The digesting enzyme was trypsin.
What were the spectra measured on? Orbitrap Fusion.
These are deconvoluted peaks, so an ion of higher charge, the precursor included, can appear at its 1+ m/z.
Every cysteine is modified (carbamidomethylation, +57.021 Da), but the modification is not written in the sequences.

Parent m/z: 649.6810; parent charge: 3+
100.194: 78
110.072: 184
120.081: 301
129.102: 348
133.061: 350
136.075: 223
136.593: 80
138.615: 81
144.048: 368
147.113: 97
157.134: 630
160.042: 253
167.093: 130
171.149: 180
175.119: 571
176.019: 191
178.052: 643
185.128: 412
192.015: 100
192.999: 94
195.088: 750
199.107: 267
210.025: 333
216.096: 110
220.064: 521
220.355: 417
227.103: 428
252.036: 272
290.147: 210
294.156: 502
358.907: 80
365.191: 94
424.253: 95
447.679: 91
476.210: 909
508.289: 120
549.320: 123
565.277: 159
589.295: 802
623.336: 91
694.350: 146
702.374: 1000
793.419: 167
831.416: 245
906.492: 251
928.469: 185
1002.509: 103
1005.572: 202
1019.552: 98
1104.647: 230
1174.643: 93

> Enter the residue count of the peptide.
17 residues in total.

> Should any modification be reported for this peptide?
No modification to report.

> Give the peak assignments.
175.119	y1
290.147	y2
476.210	y4
589.295	y5
702.374	y6
831.416	y7
928.469	y8
185.128	b2
549.320	b5
1019.552	b9
623.336	b11++
157.134	a2
365.191	int LNH
110.072	H immonium

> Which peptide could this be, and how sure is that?
ALLNHLKDNPEILGEDR
Probability correct: 0.99